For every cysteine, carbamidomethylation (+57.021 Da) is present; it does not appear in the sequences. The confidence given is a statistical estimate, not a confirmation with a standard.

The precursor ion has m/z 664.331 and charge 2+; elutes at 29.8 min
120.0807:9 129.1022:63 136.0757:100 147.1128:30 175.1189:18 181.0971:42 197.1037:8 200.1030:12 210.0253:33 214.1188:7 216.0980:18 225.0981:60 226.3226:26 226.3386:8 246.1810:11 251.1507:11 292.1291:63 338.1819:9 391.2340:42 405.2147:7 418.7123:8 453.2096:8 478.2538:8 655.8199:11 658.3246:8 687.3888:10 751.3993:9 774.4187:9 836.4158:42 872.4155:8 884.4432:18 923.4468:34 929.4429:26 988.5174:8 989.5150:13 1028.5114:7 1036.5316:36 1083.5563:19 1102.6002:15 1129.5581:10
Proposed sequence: YQLSPFNHGHK
Certainty: firm
Also possible: none
Chemical formula: C61H86N18O16
Calculated monoisotopic mass: 1326.6469 Da
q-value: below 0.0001
Neutral mass: 1326.647 Da
Order not fixed by the main ion series: Y1-Q2, P5-N7, H8-H10
What each peak is: 120.0807 is Imm-F; 129.1022 is y1-H2O; 136.0757 is Imm-Y; 147.1128 is y1; 292.1291 is b2; 405.2147 is b3; 418.7123 is y7++; 478.2538 is y4; 655.8199 is parent-NH3++; 836.4158 is y7; 923.4468 is y8; 1036.5316 is y9

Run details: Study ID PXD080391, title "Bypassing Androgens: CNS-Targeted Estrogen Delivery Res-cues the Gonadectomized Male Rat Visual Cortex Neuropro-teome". Organism(s): Rattus norvegicus. The sample: strain: Brown Norway; material: visual cortex. The digest was prepared with trypsin. The instrument was Orbitrap Exploris 480.